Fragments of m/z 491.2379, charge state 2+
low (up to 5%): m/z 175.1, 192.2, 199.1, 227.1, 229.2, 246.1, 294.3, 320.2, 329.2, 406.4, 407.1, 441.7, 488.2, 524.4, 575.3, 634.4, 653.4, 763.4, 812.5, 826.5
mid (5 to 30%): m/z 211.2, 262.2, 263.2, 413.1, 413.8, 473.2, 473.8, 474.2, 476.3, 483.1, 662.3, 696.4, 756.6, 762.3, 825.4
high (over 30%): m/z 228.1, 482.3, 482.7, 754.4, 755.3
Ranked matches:
1. VQTEMVM[Oxidation]K: 75%
2. VQTEM[Oxidation]VMK: 25%
Organism: Prymnesium parvum | Observed mass: 980.461 Da
Assignments (top candidate): 211.2 (b2-17); 228.1 (b2); 294.3 (y2); 329.2 (b3); 441.7 (y7^2+); 482.3 (precursor-18^2+); 524.4 (y4); 653.4 (y5); 754.4 (y6); 755.3 (y6 iso1)

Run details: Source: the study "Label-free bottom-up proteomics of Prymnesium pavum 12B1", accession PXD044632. This sample is of Prymnesium parvum origin. Experimental condition: strain: 12B1; material: lyophilized cell pellet; extract: tryptic peptides (urea/SDS lysate). The enzyme used for digestion was trypsin. Which instrument and fragmentation? Orbitrap Fusion and CID. Expect fragment mass errors of up to 0.5 m/z.